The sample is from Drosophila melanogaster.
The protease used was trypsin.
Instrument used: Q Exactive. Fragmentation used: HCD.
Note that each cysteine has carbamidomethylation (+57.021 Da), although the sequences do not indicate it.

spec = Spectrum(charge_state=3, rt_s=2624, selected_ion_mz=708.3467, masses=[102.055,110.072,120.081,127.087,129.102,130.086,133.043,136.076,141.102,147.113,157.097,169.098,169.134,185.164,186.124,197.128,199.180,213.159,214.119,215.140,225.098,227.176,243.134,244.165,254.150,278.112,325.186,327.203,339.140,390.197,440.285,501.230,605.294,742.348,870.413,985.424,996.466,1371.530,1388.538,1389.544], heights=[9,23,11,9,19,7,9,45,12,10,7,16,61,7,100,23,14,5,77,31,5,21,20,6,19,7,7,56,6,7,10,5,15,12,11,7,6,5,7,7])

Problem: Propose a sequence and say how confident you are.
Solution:
- NVILVPVGACDDGAHSQNEK [99%]

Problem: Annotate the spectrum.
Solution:
- y1, 147.113
- y3, 390.197
- y5, 605.294
- y6, 742.348
- y8, 870.413
- y9, 985.424
- y13, 1388.538
- b2, 214.119
- b3, 327.203
- b4, 440.285
- y1-H2O, 129.102
- y1-NH3, 130.086
- y4-NH3, 501.230
- y13-NH3, 1371.530
- y19-NH3^2, 996.466
- a2, 186.124
- int(VG), 157.097
- int(VP-CO), 169.134
- int(VI-CO), 185.164
- int(VP), 197.128
- int(IL-CO), 199.180
- int(VI), 213.159
- int(HS), 225.098
- int(IL), 227.176
- int(PVG), 254.150
- int(PVGA), 325.186
- imm(E), 102.055
- imm(H), 110.072
- imm(C(cam)), 133.043
- y13+i, 1389.544